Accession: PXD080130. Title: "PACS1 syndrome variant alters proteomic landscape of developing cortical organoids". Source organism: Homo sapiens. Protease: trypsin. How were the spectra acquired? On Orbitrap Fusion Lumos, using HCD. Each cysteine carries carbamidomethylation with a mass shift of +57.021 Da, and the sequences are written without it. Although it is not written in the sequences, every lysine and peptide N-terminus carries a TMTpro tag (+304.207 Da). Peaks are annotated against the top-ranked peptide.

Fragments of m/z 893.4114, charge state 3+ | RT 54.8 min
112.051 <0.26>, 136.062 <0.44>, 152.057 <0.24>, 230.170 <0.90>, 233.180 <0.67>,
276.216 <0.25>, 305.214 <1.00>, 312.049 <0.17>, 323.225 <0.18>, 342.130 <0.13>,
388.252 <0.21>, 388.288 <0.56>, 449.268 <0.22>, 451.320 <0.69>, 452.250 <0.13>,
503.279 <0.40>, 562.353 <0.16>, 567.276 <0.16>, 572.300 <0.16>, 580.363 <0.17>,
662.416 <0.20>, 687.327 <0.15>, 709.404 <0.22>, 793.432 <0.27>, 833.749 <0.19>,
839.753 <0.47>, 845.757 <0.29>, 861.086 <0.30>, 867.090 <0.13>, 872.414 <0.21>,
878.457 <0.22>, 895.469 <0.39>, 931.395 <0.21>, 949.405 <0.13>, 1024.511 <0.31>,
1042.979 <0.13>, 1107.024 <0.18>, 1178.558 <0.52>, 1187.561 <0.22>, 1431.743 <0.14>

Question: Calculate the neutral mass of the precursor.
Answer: 2677.212 Da; that is (m/z − 1.00728) times 3.

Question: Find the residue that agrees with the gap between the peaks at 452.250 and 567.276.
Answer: Spacing 115.026 -> aspartate (D), residue mass 115.027.

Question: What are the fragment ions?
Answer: y1+ at 451.32, y2+ at 580.36, y3+ at 709.40, y5+ at 895.47, y6+ at 1024.51, y8++ at 793.43, b1+ at 452.25, b2+ at 567.28, y2-H2O+ at 562.35, b2-CH4SO+ at 503.28, whole tag at 305.21

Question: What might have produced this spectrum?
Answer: M(+15.99)DS(+79.97)DEDEKEGEEEK - 0.99

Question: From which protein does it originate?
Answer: Protein IWS1 homolog (IWS1, Q96ST2), residues 375 to 388.

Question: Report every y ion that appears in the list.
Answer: y1, y2, y3, y5, y6 and y8.